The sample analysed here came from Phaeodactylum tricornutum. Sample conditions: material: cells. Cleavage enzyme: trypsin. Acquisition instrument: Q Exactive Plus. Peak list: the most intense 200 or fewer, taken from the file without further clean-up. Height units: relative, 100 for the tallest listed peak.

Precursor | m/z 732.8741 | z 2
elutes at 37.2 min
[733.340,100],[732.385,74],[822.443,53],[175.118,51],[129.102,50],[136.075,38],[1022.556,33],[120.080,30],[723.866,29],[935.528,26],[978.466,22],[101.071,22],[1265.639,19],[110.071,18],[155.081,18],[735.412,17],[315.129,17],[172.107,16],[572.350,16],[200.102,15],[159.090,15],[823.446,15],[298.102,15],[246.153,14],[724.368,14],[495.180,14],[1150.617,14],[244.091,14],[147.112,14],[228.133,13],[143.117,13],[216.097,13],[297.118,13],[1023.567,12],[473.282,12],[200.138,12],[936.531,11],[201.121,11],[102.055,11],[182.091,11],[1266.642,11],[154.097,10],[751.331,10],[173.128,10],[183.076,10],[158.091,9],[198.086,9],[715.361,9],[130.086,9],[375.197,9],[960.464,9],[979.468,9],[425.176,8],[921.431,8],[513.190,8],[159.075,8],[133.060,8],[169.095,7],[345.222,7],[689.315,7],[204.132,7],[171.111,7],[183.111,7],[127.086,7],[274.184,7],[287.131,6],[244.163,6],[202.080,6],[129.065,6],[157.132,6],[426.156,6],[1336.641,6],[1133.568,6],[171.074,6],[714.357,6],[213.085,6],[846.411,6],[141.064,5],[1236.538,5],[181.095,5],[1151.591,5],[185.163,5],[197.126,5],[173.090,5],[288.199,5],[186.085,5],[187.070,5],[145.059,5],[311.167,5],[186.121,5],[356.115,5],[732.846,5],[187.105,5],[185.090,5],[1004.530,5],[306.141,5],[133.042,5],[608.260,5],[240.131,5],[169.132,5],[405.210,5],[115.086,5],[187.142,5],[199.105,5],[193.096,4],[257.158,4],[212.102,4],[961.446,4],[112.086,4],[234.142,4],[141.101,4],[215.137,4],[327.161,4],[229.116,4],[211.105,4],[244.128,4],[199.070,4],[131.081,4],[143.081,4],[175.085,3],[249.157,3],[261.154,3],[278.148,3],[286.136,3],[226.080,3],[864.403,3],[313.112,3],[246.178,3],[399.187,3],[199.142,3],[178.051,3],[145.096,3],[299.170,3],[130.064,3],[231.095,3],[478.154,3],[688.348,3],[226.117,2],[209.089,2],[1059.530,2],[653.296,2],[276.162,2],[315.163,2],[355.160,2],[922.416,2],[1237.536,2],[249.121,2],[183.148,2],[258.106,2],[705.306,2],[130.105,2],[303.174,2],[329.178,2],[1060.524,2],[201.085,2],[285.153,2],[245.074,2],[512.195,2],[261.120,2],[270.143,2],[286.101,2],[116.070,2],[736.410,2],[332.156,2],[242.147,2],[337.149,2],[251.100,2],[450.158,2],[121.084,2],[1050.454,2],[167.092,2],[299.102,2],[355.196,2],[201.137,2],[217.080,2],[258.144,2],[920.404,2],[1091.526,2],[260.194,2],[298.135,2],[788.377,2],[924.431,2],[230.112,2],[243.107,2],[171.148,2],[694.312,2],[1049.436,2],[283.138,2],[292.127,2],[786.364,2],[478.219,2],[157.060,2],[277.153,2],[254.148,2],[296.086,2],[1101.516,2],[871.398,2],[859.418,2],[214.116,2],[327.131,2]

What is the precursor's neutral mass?
1463.734 Da, which is the difference m/z − 1.00728 multiplied by 2.

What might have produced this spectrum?
QADQSLSYVQAVR (confidence 99%)

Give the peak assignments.
m/z 822.443: y7
m/z 175.118: y1
m/z 136.075: Y immonium
m/z 1022.556: y9
m/z 723.866: prec-H2O++
m/z 935.528: y8
m/z 101.071: a1
m/z 1265.639: y11
m/z 735.412: y6
m/z 315.129: b3
m/z 172.107: a2
m/z 572.350: y5
m/z 200.102: b2
m/z 823.446: y7 isotope
m/z 298.102: b3-NH3
m/z 724.368: prec-H2O++ isotope
m/z 1150.617: y10
m/z 244.091: internal DQ
m/z 228.133: internal VQ
m/z 143.117: internal AV-CO
m/z 216.097: internal QS
m/z 297.118: b3-H2O
m/z 1023.567: y9 isotope
m/z 473.282: y4
m/z 200.138: internal VQ-CO
m/z 936.531: y8 isotope
m/z 201.121: internal SL
m/z 182.091: b2-H2O
m/z 1266.642: y11 isotope
m/z 173.128: internal SL-CO
m/z 183.076: b2-NH3
m/z 158.091: y1-NH3
m/z 198.086: internal QS-H2O
m/z 425.176: b4-H2O
m/z 513.190: b5-NH3
m/z 159.075: internal AD-CO
m/z 345.222: y3
m/z 171.111: internal AV
m/z 183.111: internal SL-H2O
m/z 274.184: y2
m/z 287.131: a3
m/z 426.156: b4-NH3
m/z 187.070: internal AD
m/z 257.158: y2-NH3
m/z 112.086: R-NH3 immonium
m/z 299.170: internal VQA
m/z 329.178: internal QSL
m/z 736.410: y6 isotope
m/z 251.100: internal SY
m/z 299.102: b3-NH3 isotope

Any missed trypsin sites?
Missed sites: 0.

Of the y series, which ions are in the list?
y1, y2, y3, y4, y5, y6, y7, y8, y9, y10 and y11.